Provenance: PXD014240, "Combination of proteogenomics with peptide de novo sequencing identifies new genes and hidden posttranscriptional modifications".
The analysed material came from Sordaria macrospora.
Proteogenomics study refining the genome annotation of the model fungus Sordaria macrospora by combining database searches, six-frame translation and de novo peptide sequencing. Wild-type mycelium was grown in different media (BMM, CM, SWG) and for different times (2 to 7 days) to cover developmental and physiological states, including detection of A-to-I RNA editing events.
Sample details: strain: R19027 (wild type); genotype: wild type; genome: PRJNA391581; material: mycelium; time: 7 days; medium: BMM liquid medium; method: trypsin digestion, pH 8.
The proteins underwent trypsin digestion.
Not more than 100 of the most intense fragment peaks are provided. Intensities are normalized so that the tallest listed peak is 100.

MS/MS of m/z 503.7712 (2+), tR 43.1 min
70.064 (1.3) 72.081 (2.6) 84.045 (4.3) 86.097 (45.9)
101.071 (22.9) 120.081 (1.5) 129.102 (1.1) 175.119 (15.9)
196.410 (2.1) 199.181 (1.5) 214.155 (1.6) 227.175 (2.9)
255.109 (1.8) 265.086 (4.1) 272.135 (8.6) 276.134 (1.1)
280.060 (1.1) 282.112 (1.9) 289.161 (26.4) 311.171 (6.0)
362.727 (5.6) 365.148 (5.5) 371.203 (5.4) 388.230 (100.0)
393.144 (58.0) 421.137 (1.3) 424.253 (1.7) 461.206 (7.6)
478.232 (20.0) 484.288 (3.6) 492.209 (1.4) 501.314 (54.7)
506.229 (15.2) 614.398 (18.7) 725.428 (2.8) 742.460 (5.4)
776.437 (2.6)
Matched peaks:
immonium V: 72.081
immonium L/I: 86.097
y1: 175.119
y2-NH3: 272.135
y2: 289.161
y3-NH3: 371.203
y3: 388.230
internal M(+15.99)SAS: 393.144
a5: 478.232
y4-NH3: 484.288
y4: 501.314
b5: 506.229
Peptide: IM(+15.99)SASLVNR 0.90
Precursor mass error: +0.1 ppm
Matched intensity: 77%
Backbone bonds with an ion: 4 of 8
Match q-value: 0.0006
Species: Sordaria macrospora
Residues whose order the peaks leave open: I1-S5